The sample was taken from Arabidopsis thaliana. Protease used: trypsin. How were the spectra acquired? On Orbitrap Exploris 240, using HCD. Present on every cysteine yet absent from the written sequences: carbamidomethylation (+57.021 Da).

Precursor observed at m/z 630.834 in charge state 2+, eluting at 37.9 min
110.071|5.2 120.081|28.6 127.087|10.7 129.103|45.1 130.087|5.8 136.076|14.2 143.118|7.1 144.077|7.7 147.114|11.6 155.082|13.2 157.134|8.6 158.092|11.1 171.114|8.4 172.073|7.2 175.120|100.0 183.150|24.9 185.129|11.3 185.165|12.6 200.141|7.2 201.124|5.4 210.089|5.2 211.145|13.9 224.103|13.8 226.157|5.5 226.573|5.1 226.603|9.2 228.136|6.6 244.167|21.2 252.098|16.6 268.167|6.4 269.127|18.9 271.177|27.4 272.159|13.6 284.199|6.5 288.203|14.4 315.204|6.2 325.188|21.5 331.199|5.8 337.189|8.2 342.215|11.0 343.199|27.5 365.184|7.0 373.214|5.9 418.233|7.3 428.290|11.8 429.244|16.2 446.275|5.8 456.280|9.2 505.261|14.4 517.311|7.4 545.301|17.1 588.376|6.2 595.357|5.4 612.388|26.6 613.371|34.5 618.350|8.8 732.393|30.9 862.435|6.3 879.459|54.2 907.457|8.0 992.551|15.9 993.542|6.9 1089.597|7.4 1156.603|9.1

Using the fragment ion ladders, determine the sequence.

Precursor neutral mass is 1259.653 Da (m/z 630.834, charge state 2+).

For the y series, read from the C-terminus and start from water plus a proton (19.018):
y1 147.114: +128.096 = K
y2 244.167: +97.053 = P
y3 331.199: +87.032 = S
y4 418.233: +87.034 = S
y5 505.261: +87.028 = S
y6 618.350: +113.089 = L/I
y7 732.393: +114.043 = N
y8 879.459: +147.066 = F
y9 992.551: +113.092 = L/I
y10 1089.597: +97.046 = P
Beyond the last y ion, up to the whole peptide (MH+): 171.06 = a gap, perhaps G + N

b-ion ladder, read starting at the N-terminus, from a single proton (1.007):
b2 172.073: +171.066 = a gap, perhaps G + N
b3 269.127: +97.054 = P

From these steps alone: [171.066]PLFNLSSSPK. Each L may be isoleucine.

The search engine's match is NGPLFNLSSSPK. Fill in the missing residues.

NG accounts for the 171.066 gap (calc. 171.064).
Total: 1259.651 Da calculated, 1259.653 Da from the precursor.

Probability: 0.99
Fragment annotation: y1 at 147.114, y2 at 244.167, y3 at 331.199, y4 at 418.233, y5 at 505.261, y6 at 618.350, y7 at 732.393, y8 at 879.459, y9 at 992.551, y10 at 1089.597, y10++ at 545.301, b2 at 172.073, b3 at 269.127, y1-H2O at 129.103, y1-NH3 at 130.087, y2-H2O at 226.157, y8-NH3 at 862.435, b3-NH3 at 252.098, b4-NH3 at 365.184, a2 at 144.077, int GPL at 268.167, imm. F at 120.081